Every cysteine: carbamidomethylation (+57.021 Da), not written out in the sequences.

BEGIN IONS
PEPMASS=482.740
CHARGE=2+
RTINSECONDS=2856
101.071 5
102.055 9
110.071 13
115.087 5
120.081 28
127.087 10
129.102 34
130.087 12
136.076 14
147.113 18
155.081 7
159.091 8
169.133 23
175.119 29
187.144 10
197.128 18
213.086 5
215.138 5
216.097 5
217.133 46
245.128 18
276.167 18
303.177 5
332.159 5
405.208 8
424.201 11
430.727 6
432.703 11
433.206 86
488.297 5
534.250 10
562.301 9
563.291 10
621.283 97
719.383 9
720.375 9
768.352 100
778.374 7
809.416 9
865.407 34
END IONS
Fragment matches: 175.119 y1, 276.167 y2, 405.208 y3, 534.250 y4, 621.283 y5, 768.352 y6, 865.407 y7, 433.206 y7 2+, 197.128 b2, 424.201 y7-H2O 2+, 169.133 a2, 217.133 internal-PF-CO, 245.128 internal-PF, 332.159 internal-PFS, 102.055 imm E, 120.081 imm F
Match: VPFSEETR
Match probability: 0.99
Modifications: none | Elemental formula: C42H65N11O15 | Theoretical neutral mass: 963.4662 Da | Bonds covered: 7 of 7 | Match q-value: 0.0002 | Protein: Phosphatidylinositol 4-kinase type 2-beta (Pi4k2b, Q8CBQ5) | Protein's organism: Mus musculus

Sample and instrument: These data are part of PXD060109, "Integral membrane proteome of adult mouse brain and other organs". Sample species: Mus musculus. Experimental condition: genotype: wild type; material: intestine; extract: integral membrane fraction (carbonate-extracted); time: adult. Protease: trypsin.